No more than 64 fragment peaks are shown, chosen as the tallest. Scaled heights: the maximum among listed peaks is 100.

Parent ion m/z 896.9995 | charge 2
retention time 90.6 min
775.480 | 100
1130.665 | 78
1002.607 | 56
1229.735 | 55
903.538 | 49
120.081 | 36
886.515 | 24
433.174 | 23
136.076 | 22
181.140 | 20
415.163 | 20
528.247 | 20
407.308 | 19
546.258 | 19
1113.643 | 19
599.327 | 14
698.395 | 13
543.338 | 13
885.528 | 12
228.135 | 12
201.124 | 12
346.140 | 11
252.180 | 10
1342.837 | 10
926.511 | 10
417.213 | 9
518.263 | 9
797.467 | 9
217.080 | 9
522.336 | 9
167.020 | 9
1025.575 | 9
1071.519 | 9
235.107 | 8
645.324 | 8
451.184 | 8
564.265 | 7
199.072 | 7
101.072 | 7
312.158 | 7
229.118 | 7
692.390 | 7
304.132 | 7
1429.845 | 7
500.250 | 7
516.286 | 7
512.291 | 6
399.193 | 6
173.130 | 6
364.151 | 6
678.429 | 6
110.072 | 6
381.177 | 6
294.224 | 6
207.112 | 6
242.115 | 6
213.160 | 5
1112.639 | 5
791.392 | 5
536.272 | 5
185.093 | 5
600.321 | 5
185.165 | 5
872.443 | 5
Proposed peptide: ESFSLVQVQPGVDIIR[+6.0201] (99%)
Modified residues: a heavy SILAC label on R16; Chemical formula: C74[13C]6H131N21O25; Monoisotopic mass: 1791.9826 Da; Mass error: +1.0 ppm; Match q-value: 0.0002; Protein: Large proline-rich protein BAG6 (BAG6, P46379); Location: 821-836; Species: Homo sapiens; Order taken from the database: E1-S2, G11-V12
Ions assigned:
775.480 | 100 = y7
1130.665 | 78 = y10
1002.607 | 56 = y9
1229.735 | 55 = y11
903.538 | 49 = y8
120.081 | 36 = imm. F
886.515 | 24 = y8-NH3
433.174 | 23 = b4-H2O
136.076 | 22 = n/a
181.140 | 20 = y1
415.163 | 20 = n/a
528.247 | 20 = n/a
407.308 | 19 = y3
546.258 | 19 = b5-H2O
1113.643 | 19 = y10-NH3
599.327 | 14 = n/a
698.395 | 13 = n/a
543.338 | 13 = n/a
885.528 | 12 = y8-H2O
228.135 | 12 = VQ internal
201.124 | 12 = SL internal
346.140 | 11 = b3-H2O
252.180 | 10 = n/a
1342.837 | 10 = n/a
926.511 | 10 = n/a
417.213 | 9 = n/a
518.263 | 9 = n/a
797.467 | 9 = n/a
217.080 | 9 = b2
522.336 | 9 = y4
167.020 | 9 = n/a
1025.575 | 9 = n/a
1071.519 | 9 = n/a
235.107 | 8 = SF internal
645.324 | 8 = b6-H2O
451.184 | 8 = b4
564.265 | 7 = b5
199.072 | 7 = b2-H2O
101.072 | 7 = imm. Q
312.158 | 7 = n/a
229.118 | 7 = DI internal
692.390 | 7 = n/a
304.132 | 7 = n/a
1429.845 | 7 = y13
500.250 | 7 = n/a
516.286 | 7 = n/a
512.291 | 6 = n/a
399.193 | 6 = n/a
173.130 | 6 = SL-CO internal
364.151 | 6 = b3
678.429 | 6 = y6
110.072 | 6 = n/a
381.177 | 6 = n/a
294.224 | 6 = y2
207.112 | 6 = SF-CO internal
242.115 | 6 = n/a
213.160 | 5 = LV internal
1112.639 | 5 = n/a
791.392 | 5 = b7
536.272 | 5 = a5
185.093 | 5 = n/a
600.321 | 5 = n/a
185.165 | 5 = LV-CO internal
872.443 | 5 = n/a

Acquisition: Sampled organism(s): Homo sapiens. Sample conditions: strain: SNU-16; material: cells; health: stomach cancer; fraction: fraction 6. The peptides result from digestion with trypsin. Instrument: Q Exactive (fragmentation by HCD).